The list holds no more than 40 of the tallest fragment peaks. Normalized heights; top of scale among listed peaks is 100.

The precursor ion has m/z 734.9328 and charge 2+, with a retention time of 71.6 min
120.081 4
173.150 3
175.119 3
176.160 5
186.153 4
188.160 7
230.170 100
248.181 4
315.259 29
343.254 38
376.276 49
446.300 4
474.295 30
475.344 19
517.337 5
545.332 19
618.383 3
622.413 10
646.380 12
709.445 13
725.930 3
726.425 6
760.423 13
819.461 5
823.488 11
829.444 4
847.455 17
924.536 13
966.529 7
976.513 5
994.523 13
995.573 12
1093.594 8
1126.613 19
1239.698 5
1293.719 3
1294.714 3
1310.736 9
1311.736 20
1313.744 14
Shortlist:
* (tmt)-IMATNSFVK(tmt) [confident, 99%]
Modified residues: a TMT 6/10/11-plex tag on the N-terminus and a TMT 6/10/11-plex tag on K9 | Monoisotopic mass: 1467.8525 Da | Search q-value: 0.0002 | Protein match: Protein EFR3 homolog cmp44E (stmA, Q8IGJ0) | Position in protein: 143-151 | Stretches of unproven order: none
Fragment ions:
y1+ 376.276
y2+ 475.344
y3+ 622.413
y4+ 709.445
y5+ 823.488
y6+ 924.536
y7+ 995.573
y8+ 1126.613
b1+ 343.254
b2+ 474.295
b3+ 545.332
b4+ 646.380
b5+ 760.423
b6+ 847.455
b7+ 994.523
b8+ 1093.594
b6-H2O+ 829.444
b7-H2O+ 976.513
a1+ 315.259
a2+ 446.300
a3+ 517.337
a4+ 618.383
a6+ 819.461
a7+ 966.529
p-H2O++ 725.930
p-NH3++ 726.425
Imm-F 120.081
intact tag 230.170

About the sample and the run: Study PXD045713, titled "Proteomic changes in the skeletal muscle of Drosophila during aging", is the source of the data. Species: Drosophila melanogaster. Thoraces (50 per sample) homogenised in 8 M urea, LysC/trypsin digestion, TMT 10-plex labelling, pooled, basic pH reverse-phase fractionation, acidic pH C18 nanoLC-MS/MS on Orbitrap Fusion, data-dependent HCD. The sample: run type: fraction series; strain: w1118; material: thorax (skeletal muscle), male; mixed conditions: age 1 week and 8 weeks; fraction: 13. The protease used was trypsin. Setup: Orbitrap Fusion, HCD.